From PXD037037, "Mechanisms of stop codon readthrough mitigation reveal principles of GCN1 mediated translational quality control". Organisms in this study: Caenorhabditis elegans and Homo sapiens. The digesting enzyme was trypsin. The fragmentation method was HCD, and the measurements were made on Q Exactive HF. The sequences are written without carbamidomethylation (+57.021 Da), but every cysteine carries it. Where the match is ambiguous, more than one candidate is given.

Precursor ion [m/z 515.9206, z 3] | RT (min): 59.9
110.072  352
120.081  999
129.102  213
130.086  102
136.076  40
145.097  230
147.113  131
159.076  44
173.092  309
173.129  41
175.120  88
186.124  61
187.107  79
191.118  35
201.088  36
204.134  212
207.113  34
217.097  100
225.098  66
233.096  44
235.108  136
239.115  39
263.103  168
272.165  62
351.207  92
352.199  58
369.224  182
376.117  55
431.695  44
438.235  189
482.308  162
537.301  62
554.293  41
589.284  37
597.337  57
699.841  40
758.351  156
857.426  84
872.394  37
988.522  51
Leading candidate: FDASHTVNHVSFGK, probability 99%
PTMs: none
Chemical formula: C69H100N20O21
Monoisotopic mass: 1544.7372 Da
Precursor mass error: +1.8 ppm
Explained intensity: 66%
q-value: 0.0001
Species: Caenorhabditis elegans
Explained peaks: imm H (110.07); imm F (120.08); y1-H2O (129.10); y1-NH3 (130.09); y1 (147.11); int(AS) (159.08); y2-H2O (186.12); y2-NH3 (187.11); y2 (204.13); int(SH) (225.10); a2 (235.11); int(HT) (239.12); b2 (263.10); y3 (351.21); y4 (438.24); y5 (537.30); y10-H2O++ (554.29); y13++ (699.84); b7 (758.35); b8 (872.39); y9 (988.52)